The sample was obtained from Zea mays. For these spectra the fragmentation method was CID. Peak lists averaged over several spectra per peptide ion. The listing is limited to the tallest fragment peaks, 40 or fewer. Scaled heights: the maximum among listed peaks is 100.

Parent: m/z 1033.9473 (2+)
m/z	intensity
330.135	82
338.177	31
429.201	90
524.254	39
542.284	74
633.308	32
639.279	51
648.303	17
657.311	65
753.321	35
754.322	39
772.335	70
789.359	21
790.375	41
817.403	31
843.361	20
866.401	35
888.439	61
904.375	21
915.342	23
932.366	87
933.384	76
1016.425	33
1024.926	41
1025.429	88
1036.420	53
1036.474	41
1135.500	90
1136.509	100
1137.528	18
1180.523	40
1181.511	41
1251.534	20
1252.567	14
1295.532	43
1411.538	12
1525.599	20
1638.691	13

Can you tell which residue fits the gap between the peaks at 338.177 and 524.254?
The distance between the peaks is 186.077, which fits the residue mass of tryptophan (W), 186.079.

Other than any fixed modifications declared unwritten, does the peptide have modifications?
Yes - carbamidomethylation on C8.

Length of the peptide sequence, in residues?
17 amino acid residues.

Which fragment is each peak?
338.18,y2 +YR
524.25,y3 +W
639.28,y4 +D
753.32,y5 +N
866.40,y6 +L
1135.50,y9 +PGD
1295.53,y10 +C[Carbamidomethyl]
1525.60,y12 +DD
933.38,y15²⁺ +QVL
330.14,b3 +NSQ
429.20,b4 +V
542.28,b5 +L
657.31,b6 +D
772.34,b7 +D
932.37,b8 +C[Carbamidomethyl]
754.32,b7-H2O
915.34,b8-NH3
904.38,a8
1024.93,p-H2O²⁺
1025.43,p-NH3²⁺
1136.51,y9 iso1
1137.53,y9 iso2

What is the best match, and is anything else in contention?
NSQVLDDC[Carbamidomethyl]PGDLNDWYR
Match confidence: 0.99